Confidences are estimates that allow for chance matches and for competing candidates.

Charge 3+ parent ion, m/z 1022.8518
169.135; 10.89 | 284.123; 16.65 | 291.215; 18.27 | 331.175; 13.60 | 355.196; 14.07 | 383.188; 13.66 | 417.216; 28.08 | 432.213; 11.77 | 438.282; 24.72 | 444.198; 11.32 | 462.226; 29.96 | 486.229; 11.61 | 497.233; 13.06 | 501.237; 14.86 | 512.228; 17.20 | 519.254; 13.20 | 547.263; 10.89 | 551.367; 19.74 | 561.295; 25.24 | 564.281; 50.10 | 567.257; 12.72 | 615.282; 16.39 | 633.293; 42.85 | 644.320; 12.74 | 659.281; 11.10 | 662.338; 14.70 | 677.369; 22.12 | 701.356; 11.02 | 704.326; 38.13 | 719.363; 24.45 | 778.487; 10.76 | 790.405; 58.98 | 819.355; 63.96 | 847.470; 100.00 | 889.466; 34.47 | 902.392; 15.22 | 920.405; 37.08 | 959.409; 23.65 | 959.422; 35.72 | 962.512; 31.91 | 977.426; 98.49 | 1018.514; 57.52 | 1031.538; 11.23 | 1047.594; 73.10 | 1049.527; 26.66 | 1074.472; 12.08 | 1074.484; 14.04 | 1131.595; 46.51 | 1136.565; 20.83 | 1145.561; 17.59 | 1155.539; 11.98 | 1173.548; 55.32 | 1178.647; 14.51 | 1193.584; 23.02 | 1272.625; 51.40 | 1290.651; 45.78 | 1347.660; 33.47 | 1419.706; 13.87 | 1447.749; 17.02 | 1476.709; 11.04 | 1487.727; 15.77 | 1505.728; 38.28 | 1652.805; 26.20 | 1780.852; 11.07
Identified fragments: 291.215 = y1, 438.282 = y2, 551.367 = y3, 778.487 = y5, 1047.594 = y8, 1178.647 = y9, 462.226 = b3, 561.295 = b4, 662.338 = b5, 719.363 = b6, 790.405 = b7, 889.466 = b8, 1018.514 = b9, 1131.595 = b10, 701.356 = b6-H2O, 284.123 = PEG internal, 383.188 = PEGV internal, 497.233 = PGDNI internal
Peptide call: [iTRAQ4plex]-TTDVTGAVELPEGVEM[Oxidation]VMPGDNILFK[iTRAQ4plex] (0.80) / [iTRAQ4plex]-TTDVTGAVELPEGVEMVM[Oxidation]PGDNILFK[iTRAQ4plex] (0.20)

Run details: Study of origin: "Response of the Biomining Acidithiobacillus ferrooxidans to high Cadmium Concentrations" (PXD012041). Source organism: Acidithiobacillus ferrooxidans ATCC 53993. The study asks how the biomining acidophile Acidithiobacillus ferrooxidans ATCC 53993 copes with high cadmium concentrations. Cells grown without cadmium, cells adapted to 100 mM CdSO4 and cells given a 60 min shock in 75 mM CdSO4 were compared by iTRAQ 4-plex quantitative proteomics. The three labelled samples were pooled into one mix, which was injected three times as technical replicates. The sample: strain: ATCC 53993; material: cells; itraq mix: control (114), adapted to 100 mM CdSO4 (115), 60 min shock in 75 mM CdSO4 (116). Proteins were digested with trypsin. MS instrument: TripleTOF 5600.